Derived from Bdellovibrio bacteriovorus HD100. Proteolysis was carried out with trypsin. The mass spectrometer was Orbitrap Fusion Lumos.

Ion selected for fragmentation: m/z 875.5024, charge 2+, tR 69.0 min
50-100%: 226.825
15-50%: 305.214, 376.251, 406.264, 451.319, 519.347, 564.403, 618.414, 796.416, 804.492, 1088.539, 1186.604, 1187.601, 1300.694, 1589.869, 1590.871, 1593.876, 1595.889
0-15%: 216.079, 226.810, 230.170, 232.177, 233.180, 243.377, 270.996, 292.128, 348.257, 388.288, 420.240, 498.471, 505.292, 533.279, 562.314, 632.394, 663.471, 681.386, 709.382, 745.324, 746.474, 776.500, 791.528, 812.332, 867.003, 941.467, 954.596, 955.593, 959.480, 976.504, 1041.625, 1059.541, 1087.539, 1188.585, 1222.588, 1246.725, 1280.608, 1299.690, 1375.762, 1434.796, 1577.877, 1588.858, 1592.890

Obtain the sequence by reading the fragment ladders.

The neutral mass of the precursor (m/z 875.5024, 2+) is 1748.990 Da.

The y series is read from the C-terminus and starts from water plus a proton (19.018):
y1 451.319: +432.301 = K(+304.21)
y2 564.403: +113.084 = L/I
y3 663.471: +99.068 = V
y4 791.528: +128.057 = Q
y5 954.596: +163.068 = Y
y6 1041.625: +87.029 = S
From the final y ion to the full peptide (MH+): 708.37 = a stretch that the mass alone does not identify

b-ion ladder, read starting at the N-terminus, from a single proton (1.007):
b1 376.251: +375.244 = A with the terminal +304.21
b2 505.292: +129.041 = E
b3 562.314: +57.022 = G
b4 709.382: +147.068 = F
b5 796.416: +87.034 = S
b6 959.480: +163.064 = Y
b7 1087.539: +128.059 = Q
b8 1186.604: +99.065 = V
b9 1299.690: +113.086 = L/I
From the final b ion to the whole peptide (MH+ minus water): 432.30 = K(+304.21)

Assigned peptide (+304.21)-AEGFSYQVIK(+304.21), theoretical mass 1748.996 Da. Telling L from I takes more than these masses.

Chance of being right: 0.99
Ions assigned: y1 = 451.319; y2 = 564.403; y3 = 663.471; y4 = 791.528; y5 = 954.596; y6 = 1041.625; b1 = 376.251; b2 = 505.292; b3 = 562.314; b4 = 709.382; b5 = 796.416; b6 = 959.480; b7 = 1087.539; b8 = 1186.604; b9 = 1299.690; b6-H2O = 941.467; a1 = 348.257; a4 = 681.386; a7 = 1059.541; internal GFS = 292.128; tag ion = 305.214; b8 iso1 = 1187.601